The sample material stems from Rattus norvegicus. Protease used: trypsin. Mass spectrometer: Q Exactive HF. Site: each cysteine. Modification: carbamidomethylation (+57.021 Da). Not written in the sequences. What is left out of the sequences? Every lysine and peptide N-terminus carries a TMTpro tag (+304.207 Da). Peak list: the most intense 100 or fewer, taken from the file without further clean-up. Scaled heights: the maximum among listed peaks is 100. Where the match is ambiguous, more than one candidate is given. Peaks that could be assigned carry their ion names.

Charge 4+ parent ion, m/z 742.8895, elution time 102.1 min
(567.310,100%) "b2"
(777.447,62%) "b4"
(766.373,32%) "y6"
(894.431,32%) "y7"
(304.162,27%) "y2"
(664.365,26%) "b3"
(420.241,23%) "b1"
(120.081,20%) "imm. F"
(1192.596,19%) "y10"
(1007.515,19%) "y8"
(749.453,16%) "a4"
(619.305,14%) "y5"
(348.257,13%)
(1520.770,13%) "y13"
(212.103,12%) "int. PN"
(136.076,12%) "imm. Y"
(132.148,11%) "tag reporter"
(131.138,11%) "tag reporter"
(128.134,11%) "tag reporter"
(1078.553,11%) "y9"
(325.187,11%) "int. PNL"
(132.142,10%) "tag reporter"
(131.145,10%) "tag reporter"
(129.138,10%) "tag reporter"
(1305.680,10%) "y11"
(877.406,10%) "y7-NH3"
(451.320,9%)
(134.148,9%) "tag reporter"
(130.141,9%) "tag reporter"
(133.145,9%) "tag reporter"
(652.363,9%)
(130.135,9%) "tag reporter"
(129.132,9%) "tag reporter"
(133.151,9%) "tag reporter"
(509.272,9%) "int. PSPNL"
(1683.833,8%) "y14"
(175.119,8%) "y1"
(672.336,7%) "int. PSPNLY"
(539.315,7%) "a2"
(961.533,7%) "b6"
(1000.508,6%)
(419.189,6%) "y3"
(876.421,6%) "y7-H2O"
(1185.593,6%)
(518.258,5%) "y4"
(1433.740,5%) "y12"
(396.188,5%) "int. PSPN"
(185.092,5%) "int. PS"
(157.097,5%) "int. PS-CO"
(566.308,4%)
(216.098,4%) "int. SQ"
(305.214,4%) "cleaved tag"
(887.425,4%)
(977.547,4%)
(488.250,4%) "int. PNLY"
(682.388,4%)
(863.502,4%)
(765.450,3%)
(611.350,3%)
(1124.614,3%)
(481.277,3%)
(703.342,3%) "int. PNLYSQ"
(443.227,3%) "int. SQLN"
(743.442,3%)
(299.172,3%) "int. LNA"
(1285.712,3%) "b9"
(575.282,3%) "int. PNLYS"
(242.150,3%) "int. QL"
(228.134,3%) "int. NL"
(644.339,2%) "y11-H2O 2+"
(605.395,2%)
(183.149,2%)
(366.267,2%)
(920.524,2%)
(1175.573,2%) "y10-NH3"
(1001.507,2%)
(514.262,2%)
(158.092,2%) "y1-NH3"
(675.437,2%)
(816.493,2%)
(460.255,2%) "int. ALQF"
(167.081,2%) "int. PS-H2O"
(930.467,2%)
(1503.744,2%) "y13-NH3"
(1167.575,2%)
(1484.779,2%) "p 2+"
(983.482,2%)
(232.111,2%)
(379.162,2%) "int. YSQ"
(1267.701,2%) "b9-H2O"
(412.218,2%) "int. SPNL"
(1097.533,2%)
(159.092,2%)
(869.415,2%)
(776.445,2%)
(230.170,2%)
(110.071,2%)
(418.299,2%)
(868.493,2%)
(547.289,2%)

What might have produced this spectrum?
DFPIPSPNLYSQLNALQFTVDER - almost certain

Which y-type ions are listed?
y1, y2, y3, y4, y5, y6, y7, y8, y9, y10, y11, y12, y13 and y14.

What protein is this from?
Similar to CG31653-PA, isoform CRA_a (Bltp3b, A6IFS5), residues 514 to 536.

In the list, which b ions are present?
b1, b2, b3, b4, b6 and b9.